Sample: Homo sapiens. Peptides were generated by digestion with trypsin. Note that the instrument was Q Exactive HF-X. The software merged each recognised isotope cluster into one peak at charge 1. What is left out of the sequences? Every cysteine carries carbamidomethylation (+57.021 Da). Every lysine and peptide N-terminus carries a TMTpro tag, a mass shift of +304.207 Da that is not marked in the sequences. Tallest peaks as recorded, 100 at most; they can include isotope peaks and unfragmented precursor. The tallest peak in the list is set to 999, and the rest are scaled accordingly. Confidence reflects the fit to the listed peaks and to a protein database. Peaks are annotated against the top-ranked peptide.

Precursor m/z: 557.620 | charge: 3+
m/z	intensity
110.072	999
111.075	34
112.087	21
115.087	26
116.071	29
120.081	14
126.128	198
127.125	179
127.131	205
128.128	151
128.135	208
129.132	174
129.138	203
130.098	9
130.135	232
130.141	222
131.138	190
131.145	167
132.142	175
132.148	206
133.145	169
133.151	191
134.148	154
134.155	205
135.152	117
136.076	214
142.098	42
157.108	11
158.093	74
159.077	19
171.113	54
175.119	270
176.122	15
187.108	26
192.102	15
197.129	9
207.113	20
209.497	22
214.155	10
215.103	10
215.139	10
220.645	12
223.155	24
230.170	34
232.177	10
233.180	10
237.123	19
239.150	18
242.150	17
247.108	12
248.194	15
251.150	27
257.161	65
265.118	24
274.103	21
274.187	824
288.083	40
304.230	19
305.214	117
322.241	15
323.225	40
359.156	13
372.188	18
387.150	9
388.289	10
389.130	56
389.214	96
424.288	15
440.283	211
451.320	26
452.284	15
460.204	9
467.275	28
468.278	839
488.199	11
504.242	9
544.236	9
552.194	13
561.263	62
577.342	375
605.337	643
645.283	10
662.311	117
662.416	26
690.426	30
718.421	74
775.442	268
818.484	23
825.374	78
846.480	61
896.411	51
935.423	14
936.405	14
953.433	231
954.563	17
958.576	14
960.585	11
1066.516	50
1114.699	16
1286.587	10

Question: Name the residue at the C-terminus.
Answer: R = arginine.

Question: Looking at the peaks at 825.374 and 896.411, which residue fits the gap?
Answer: The spacing of 71.037 matches alanine (A), whose residue mass is 71.037.

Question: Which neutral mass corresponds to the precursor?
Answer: The calculation (m/z − 1.00728) × 3 returns 1669.838 Da.

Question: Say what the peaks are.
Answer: 175.119 y1 +R | 274.187 y2 +V | 389.214 y3 +D | 504.242 y4 +D | 561.263 y5 +G | 662.311 y6 +T | 825.374 y7 +Y | 896.411 y8 +A | 953.433 y9 +G | 1066.516 y10 +L | 468.278 b1 +Y | 605.337 b2 +H | 718.421 b3 +L | 775.442 b4 +G | 846.480 b5 +A | 157.108 y1-H2O | 158.093 y1-NH3 | 257.161 y2-NH3 | 372.188 y3-NH3 | 544.236 y5-NH3 | 645.283 y6-NH3 | 935.423 y9-H2O | 936.405 y9-NH3 | 440.283 a1 | 577.342 a2 | 690.426 a3 | 818.484 a5 | 159.077 internal TG | 171.113 internal LG | 187.108 internal DV-CO | 215.103 internal DV | 223.155 internal HL-CO | 237.123 internal YT-CO | 242.150 internal LGA | 247.108 internal YT-H2O | 251.150 internal HL | 265.118 internal YT | 274.103 internal TGD | 288.083 internal GDD | 387.150 internal GDDV | 389.130 internal TGDD | 110.072 imm. H | 112.087 imm. R-NH3 | 136.076 imm. Y | 305.214 intact tag | 126.128 reporter | 127.125 reporter | 127.131 reporter | 128.128 reporter | 128.135 reporter | 129.132 reporter | 129.138 reporter | 130.135 reporter | 130.141 reporter | 131.138 reporter | 131.145 reporter | 132.142 reporter | 132.148 reporter | 133.145 reporter | 133.151 reporter | 134.148 reporter | 134.155 reporter | 135.152 reporter | 111.075 imm. H 13C | 176.122 y1 13C

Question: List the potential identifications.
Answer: YHLGAYTGDDVR (prob. 0.99)

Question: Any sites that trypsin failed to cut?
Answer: None were missed.

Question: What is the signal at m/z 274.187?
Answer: At m/z 274.187 the ion is y2, which denotes the last 2 residues (VR), charge 1+.

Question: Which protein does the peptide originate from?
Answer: Tryptase beta-2 (TPSB2, P20231), residues 192 to 203; number of other genes with the same peptide: 1.